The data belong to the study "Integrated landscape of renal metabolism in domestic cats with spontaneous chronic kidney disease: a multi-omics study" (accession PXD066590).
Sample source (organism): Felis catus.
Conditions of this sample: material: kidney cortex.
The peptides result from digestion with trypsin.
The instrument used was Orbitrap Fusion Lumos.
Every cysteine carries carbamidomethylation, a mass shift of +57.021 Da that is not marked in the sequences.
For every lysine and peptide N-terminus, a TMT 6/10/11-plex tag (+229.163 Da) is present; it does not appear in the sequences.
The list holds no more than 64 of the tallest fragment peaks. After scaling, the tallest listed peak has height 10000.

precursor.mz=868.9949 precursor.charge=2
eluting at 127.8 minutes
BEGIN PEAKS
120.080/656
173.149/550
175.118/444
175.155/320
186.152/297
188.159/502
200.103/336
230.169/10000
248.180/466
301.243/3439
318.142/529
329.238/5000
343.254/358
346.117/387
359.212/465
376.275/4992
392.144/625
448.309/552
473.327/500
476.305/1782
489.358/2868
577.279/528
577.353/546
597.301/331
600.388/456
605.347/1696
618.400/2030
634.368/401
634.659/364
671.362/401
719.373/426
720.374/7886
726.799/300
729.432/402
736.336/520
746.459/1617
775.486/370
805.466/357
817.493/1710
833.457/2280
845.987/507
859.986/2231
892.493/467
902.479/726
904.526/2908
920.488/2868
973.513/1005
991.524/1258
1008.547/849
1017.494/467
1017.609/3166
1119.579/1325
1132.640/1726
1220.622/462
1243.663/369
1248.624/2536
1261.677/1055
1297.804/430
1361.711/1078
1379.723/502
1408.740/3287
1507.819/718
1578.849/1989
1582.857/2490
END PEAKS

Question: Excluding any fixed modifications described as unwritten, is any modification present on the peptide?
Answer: None to report.

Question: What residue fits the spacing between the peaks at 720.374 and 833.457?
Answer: The peaks are 113.083 apart, matching leucine or isoleucine (L/I) with residue mass 113.084.

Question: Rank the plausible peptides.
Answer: VFEDLSAQELK (0.99)

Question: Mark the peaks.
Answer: 120.080 (F immonium) | 200.103 (int(AQ)) | 230.169 (cleaved tag) | 301.243 (a1) | 329.238 (b1) | 376.275 (y1) | 392.144 (int(FED)) | 448.309 (a2) | 476.305 (b2) | 489.358 (y2) | 577.353 (a3) | 600.388 (y3-H2O) | 605.347 (b3) | 618.400 (y3) | 720.374 (b4) | 729.432 (y4-NH3) | 746.459 (y4) | 805.466 (a5) | 817.493 (y5) | 833.457 (b5) | 859.986 (p-H2O(2+)) | 892.493 (a6) | 902.479 (b6-H2O) | 904.526 (y6) | 920.488 (b6) | 973.513 (b7-H2O) | 991.524 (b7) | 1017.609 (y7) | 1119.579 (b8) | 1132.640 (y8) | 1243.663 (y9-H2O) | 1248.624 (b9) | 1261.677 (y9) | 1361.711 (b10) | 1408.740 (y10)

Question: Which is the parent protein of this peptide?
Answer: Amine oxidase (AOC1, A0ABI7XRB1), residues 37 to 47.

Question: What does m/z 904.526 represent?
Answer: Ion: y6. m/z: 904.526. Corresponds to the last 6 residues (SAQELK), charge 1+.

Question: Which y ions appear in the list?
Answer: y1, y2, y3, y4, y5, y6, y7, y8, y9 and y10.

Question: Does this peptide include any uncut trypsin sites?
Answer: No, none.